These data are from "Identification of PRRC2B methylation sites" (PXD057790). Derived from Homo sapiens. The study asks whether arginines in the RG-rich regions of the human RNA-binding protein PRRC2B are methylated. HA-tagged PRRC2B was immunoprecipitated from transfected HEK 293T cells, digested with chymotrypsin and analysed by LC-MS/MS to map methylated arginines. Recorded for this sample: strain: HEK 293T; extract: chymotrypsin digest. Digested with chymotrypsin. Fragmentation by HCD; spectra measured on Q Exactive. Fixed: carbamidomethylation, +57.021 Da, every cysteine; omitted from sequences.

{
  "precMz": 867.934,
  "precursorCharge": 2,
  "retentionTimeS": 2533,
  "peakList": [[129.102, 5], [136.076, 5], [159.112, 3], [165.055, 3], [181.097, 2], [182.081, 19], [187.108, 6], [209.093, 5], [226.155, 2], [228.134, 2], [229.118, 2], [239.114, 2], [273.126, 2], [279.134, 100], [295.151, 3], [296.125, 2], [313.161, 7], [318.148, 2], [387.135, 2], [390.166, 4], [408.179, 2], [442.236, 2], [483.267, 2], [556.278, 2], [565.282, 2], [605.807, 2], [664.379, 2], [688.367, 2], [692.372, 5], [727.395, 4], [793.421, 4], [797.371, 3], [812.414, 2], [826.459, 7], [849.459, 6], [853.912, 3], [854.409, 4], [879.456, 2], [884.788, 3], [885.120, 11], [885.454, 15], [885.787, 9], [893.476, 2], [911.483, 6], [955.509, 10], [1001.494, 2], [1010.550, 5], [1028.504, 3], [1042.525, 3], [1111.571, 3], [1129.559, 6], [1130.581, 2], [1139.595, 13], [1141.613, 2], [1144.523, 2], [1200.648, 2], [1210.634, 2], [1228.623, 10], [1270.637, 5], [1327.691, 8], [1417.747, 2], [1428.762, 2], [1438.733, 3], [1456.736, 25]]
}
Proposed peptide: SVMPSPKVSDTVVEPY
Estimated confidence: 0.99
Runners-up: none
Mods: none | Calculated mass: 1733.8546 Da | Explained intensity: 55% | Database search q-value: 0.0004 | Residues whose order the peaks leave open: S1-V2, P4-V8, S9-D10
Labelled peaks: 182.081 (y_1), 279.134 (y_2), 408.179 (y_3), 187.108 (b_2), 318.148 (b_3), 826.459 (b_8), 1028.504 (b_10), 1129.559 (b_11), 565.282 (b_11 2+), 1228.623 (b_12), 1327.691 (b_13), 1456.736 (b_14), 390.166 (y_3-H2O), 556.278 (b_11-H2O 2+), 605.807 (b_12-H2O 2+), 1438.733 (b_14-H2O), 159.112 (a_2), 226.155 (int. PK), 229.118 (int. VE), 136.076 (immonium Y)